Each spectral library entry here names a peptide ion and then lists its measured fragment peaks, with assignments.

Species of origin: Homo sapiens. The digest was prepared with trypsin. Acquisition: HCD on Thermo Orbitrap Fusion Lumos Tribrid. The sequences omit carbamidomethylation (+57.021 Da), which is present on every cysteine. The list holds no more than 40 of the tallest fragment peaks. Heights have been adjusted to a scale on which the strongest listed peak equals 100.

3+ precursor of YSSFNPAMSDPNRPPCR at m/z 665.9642
448.7295 = 100 [y7 2+], 136.0754 = 62 [imm Y], 699.3243 = 51 [y12 2+]
120.0805 = 24 [imm F], 592.2441 = 24, 244.1652 = 24
148.2708 = 23, 529.2537 = 22 [y4], 656.2927 = 20
621.3048 = 19, 178.2760 = 18, 879.4233 = 17 [y7-NH3]
129.1019 = 17, 756.3414 = 15 [y13 2+], 583.2383 = 13
223.1073 = 13 [a2], 215.1379 = 13, 896.4468 = 12 [y7]
175.1178 = 12 [y1], 147.1126 = 12, 178.0528 = 12
916.9067 = 11 [y16 2+], 207.1125 = 11, 311.1711 = 11
320.1225 = 10 [b3-H2O], 233.0916 = 9 [b2-H2O], 873.4052 = 9 [y15 2+]
478.1872 = 9, 648.3176 = 9, 534.7347 = 9
615.2791 = 9 [y10 2+], 433.6628 = 9, 474.2326 = 9
601.2554 = 8, 169.0968 = 8 [internal PA], 442.6671 = 8
130.0861 = 8, 647.3053 = 8, 446.2587 = 8
615.7897 = 7
Probability: 99%

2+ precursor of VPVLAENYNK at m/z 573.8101
169.1333 = 100 [a2], 197.1282 = 67 [b2], 851.4237 = 43 [y7]
738.3404 = 27 [y6], 129.1021 = 19 [y1-H2O], 261.1555 = 17 [y2]
950.4914 = 15 [y8], 310.2124 = 15 [internal PVL], 538.2618 = 13 [y4]
667.3040 = 11 [y5], 424.2192 = 10 [y3], 136.0755 = 10 [imm Y]
524.2772 = 9 [y9 2+], 296.1966 = 8 [b3], 84.0807 = 8 [imm K-NH3]
315.1298 = 7 [internal AEN], 147.1126 = 7 [y1], 226.1183 = 6
278.1133 = 6 [internal NY], 86.0963 = 5 [imm L/I], 244.1289 = 5 [y2-NH3]
185.1645 = 5 [internal VL-CO], 381.2492 = 4 [internal PVLA], 130.0861 = 4 [y1-NH3]
834.3989 = 4 [y7-NH3], 428.2141 = 4 [internal LAEN], 1047.5439 = 4 [y9]
591.2774 = 3, 478.1934 = 3 [internal AENY], 250.1182 = 3 [internal NY-CO]
244.0926 = 3 [internal EN], 521.2345 = 3 [y4-NH3], 510.2896 = 3 [internal PVLAE]
409.2807 = 3 [b4], 98.0599 = 3, 213.1595 = 3 [internal VL]
185.1281 = 3 [internal LA], 450.1983 = 3, 87.0552 = 3 [imm N]
201.0866 = 3 [internal AE]
Probability: 99%

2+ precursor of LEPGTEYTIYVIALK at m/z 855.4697
215.1386 = 100 [a2], 385.1718 = 88 [internal EPGT], 331.2339 = 84 [y3]
155.0810 = 79 [internal PG], 256.1286 = 74 [internal PGT], 706.4498 = 71 [y6]
920.5784 = 66 [y8], 147.1124 = 64 [y1], 444.3176 = 64 [y4]
260.1965 = 58 [y2], 367.1616 = 57, 744.3554 = 56
1083.6453 = 53 [y9], 925.4295 = 51, 178.2744 = 51
907.4206 = 49, 631.2725 = 48, 1024.4939 = 44
762.3701 = 41, 136.0754 = 40 [imm Y], 543.3848 = 40 [y5]
238.1181 = 37 [internal PGT-H2O], 129.1020 = 35 [y1-H2O], 243.1335 = 35 [b2]
819.5326 = 34 [y7], 548.2338 = 34 [internal PGTEY], 477.2710 = 32 [internal TIYV]
734.4007 = 31 [y13 2+], 130.0858 = 31 [y1-NH3], 357.1771 = 30
231.0964 = 28 [internal TE], 520.2392 = 28, 349.1506 = 26
127.0860 = 25 [internal PG-CO], 378.2011 = 25 [internal YTI], 530.2260 = 23
447.2625 = 23 [internal YVIA], 1006.4858 = 21, 1212.6829 = 20 [y10]
376.2226 = 20 [internal IYV]
Probability: 99%